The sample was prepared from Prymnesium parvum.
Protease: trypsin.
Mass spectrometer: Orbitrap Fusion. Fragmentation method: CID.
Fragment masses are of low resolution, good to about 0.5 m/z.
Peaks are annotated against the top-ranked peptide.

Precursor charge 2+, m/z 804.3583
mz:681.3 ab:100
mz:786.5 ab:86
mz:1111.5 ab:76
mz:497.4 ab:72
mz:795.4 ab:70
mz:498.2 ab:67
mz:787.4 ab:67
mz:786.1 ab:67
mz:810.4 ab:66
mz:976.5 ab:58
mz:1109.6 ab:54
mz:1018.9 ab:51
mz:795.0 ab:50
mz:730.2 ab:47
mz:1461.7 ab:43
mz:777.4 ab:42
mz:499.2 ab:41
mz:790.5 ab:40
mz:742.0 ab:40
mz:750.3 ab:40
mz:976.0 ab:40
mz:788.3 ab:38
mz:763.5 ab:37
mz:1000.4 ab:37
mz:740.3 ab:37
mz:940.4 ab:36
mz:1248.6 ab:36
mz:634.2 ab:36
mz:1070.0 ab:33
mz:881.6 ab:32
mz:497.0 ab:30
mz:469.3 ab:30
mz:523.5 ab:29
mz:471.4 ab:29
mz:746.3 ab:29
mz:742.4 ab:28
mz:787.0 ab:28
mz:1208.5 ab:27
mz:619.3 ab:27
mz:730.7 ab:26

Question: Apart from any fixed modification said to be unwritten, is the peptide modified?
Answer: Yes, the peptide bears carbamidomethylation on C11.

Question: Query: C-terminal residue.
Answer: Residue: lysine (K).

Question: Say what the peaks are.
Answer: [(810.4, "y7"), (1111.5, "y9 +DW"), (1248.6, "y10 +H"), (681.3, "y11^2 +L"), (730.7, "y12^2 +V"), (497.4, "b4"), (1000.4, "b8"), (1461.7, "b12"), (469.3, "a4"), (795.4, "p-H2O^2")]

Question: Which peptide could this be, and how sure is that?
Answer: FVLHDWSDSDC[Carbamidomethyl]VK
Estimated confidence: very strong, 99%
Close rivals: none found